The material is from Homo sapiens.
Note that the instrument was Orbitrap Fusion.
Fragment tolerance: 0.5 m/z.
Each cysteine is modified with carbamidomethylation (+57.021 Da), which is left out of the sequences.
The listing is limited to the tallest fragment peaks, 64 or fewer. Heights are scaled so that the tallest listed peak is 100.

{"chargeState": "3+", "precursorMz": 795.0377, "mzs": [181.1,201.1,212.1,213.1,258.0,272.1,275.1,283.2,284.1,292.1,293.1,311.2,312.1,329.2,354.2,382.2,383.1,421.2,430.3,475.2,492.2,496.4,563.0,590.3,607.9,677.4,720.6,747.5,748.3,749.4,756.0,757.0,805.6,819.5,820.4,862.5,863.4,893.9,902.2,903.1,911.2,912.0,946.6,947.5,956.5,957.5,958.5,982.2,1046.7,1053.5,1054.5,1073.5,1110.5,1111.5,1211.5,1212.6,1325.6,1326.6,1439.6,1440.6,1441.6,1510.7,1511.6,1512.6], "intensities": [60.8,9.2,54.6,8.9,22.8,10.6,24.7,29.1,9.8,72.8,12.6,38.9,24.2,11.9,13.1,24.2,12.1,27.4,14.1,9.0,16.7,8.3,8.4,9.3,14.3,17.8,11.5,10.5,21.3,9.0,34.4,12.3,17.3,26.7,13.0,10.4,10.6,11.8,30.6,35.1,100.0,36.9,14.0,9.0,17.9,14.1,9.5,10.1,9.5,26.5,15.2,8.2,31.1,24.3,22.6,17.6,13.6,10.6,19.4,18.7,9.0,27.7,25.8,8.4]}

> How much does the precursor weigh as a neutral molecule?
Computed: 2382.091 Da. Method: (m/z − 1.00728) × 3.

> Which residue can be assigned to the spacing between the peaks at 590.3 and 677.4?
Delta = 87.1; match: serine (S) (residue mass 87.0).

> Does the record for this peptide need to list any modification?
Yes, the peptide is modified: a heavy SILAC label on K23.

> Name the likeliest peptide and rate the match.
YQEAAPNVANNTGPHAASCFGAK(+8), 99%

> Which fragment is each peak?
283.2: y3
430.3: y4
590.3: y5
677.4: y6
748.3: y7
819.5: y8
956.5: y9
1053.5: y10
1211.5: y12
1325.6: y13
1439.6: y14
720.6: y14²⁺
1510.7: y15
756.0: y15²⁺
805.6: y16²⁺
862.5: y17²⁺
911.2: y18²⁺
607.9: y18³⁺
946.6: y19²⁺
982.2: y20²⁺
1046.7: y21²⁺
292.1: b2
421.2: b3
492.2: b4
275.1: b2-NH3
1110.5: y11 or y22²⁺
749.4: y7 iso1
820.4: y8 iso1
1054.5: y10 iso1
1212.6: y12 iso1
1326.6: y13 iso1
1440.6: y14 iso1
1511.6: y15 iso1

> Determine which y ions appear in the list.
y3, y4, y5, y6, y7, y8, y9, y10, y12, y13, y14, y15, y16, y17, y18, y19, y20 and y21.

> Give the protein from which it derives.
Catenin delta-1 (CTNND1, O60716), residues 600 to 622.